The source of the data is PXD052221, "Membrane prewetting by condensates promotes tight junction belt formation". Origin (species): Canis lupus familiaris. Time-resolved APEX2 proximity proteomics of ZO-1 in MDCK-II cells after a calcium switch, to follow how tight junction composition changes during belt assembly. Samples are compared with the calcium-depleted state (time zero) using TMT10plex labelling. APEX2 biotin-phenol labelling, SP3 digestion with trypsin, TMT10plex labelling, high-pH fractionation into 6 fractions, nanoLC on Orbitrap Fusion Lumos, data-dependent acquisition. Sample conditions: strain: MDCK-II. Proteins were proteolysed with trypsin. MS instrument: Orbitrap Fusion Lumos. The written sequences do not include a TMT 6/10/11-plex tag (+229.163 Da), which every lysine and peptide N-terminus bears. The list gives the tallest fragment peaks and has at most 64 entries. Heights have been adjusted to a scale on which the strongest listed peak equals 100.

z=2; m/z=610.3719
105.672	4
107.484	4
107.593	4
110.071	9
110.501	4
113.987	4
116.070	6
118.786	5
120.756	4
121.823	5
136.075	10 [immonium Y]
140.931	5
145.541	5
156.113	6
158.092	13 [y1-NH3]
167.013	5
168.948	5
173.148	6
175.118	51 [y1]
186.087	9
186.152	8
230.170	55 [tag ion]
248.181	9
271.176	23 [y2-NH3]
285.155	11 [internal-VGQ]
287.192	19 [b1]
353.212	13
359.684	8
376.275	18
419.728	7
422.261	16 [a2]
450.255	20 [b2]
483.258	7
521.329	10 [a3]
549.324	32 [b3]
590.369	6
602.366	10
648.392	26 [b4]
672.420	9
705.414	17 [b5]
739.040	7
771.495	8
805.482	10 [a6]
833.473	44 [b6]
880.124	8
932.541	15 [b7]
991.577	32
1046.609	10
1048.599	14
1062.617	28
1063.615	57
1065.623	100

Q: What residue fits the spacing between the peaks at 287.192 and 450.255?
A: The difference is 163.063, which corresponds to tyrosine (Y), residue mass 163.063.

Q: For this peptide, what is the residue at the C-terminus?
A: Arginine [R].

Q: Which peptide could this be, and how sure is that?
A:
1) GYVVGQVLR (99%)

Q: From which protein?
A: Arrestin domain-containing protein 1 (ARRDC1, A0A8C0RDZ2), residues 176 to 184.

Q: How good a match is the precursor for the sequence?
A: By calculation the m/z is 610.3716, which means an error of +0.4 ppm.